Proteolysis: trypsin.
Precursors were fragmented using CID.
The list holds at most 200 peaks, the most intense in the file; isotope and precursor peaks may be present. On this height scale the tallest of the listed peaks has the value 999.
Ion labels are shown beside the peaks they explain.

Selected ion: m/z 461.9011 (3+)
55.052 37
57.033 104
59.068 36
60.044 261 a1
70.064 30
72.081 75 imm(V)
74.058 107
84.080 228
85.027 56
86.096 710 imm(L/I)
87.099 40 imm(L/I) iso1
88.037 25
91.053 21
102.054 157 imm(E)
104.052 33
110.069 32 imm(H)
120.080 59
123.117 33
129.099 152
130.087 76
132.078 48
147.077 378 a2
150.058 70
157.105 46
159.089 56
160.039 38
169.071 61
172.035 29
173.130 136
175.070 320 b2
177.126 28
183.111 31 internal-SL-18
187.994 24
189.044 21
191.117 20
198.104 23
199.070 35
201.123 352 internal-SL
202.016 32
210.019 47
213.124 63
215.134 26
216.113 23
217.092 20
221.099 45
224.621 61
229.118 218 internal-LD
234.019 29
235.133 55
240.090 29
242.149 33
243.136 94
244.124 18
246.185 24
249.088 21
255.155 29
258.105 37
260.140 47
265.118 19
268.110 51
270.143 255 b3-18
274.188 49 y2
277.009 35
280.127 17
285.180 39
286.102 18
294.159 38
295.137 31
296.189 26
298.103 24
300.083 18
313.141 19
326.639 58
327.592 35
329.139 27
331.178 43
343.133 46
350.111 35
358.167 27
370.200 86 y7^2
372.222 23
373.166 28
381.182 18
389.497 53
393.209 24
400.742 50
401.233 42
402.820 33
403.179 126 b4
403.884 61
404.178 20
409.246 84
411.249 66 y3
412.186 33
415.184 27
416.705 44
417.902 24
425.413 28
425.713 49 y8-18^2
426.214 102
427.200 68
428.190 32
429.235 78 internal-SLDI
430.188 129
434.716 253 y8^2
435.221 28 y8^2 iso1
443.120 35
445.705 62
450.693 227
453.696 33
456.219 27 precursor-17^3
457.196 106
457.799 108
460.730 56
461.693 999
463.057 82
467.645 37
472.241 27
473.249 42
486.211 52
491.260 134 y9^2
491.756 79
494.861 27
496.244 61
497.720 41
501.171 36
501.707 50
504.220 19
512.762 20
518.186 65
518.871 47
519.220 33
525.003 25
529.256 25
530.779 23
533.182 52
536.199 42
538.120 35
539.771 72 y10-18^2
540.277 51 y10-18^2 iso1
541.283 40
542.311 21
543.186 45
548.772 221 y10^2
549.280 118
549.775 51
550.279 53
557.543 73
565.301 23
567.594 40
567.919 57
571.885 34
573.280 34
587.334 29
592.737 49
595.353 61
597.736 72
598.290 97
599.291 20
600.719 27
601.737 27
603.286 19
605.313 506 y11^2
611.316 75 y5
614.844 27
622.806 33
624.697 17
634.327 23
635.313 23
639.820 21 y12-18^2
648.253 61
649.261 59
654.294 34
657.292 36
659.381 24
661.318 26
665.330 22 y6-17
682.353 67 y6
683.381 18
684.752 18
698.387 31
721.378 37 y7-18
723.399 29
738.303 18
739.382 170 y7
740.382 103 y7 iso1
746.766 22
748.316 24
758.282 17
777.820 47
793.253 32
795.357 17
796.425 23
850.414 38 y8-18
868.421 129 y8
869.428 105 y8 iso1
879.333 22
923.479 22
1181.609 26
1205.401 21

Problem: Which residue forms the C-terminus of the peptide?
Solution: It is arginine (R).

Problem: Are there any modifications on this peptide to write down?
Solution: No, none.

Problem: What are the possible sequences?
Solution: SSLDIEGAAEHVR
Confidence in the match: confident, 99%

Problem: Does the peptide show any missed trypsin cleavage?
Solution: No.

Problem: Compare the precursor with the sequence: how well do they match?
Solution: Since the calculated m/z is 461.9003, the error works out to +1.8 ppm.

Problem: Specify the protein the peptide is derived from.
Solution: Uncharacterized protein (HFX_0482, I3R1V4), residues 57 to 69.

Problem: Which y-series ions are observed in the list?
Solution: y2, y3, y5, y6, y7, y8, y9, y10 and y11.